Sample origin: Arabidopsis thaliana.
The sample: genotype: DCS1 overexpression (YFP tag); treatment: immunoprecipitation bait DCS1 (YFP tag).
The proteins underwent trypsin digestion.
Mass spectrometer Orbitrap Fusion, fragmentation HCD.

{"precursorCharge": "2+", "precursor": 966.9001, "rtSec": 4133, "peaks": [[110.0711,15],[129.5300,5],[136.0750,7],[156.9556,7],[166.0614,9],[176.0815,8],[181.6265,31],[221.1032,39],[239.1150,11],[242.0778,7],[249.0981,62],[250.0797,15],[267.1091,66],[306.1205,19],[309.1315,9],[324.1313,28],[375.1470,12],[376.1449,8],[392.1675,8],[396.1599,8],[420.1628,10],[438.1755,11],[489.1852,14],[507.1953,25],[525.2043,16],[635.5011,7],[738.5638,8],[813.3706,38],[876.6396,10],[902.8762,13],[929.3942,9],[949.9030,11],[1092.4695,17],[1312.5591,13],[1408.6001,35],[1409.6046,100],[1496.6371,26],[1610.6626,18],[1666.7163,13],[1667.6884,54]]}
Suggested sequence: EHGNSPGYYDGRYWTM
How sure: 0.90
Neutral mass: 1931.786 Da | Termini: one end was not made by the enzyme | Order not fixed by the main ion series: E1-H2, P6-D10, G11-Y13, W14-M16
Assigned peaks: b2+ (267.11); b2-H2O+ (249.10); y6+ (813.37); y11+ (1408.60); b3+ (324.13); b13+ (1496.64); b5-H2O+ (507.20); b3-H2O+ (306.12); b5+ (525.20); immonium H (110.07); y14+ (1666.72); a2+ (239.12); b4+ (438.18); b4-H2O+ (420.16); int(HGN) (309.13); immonium Y (136.08)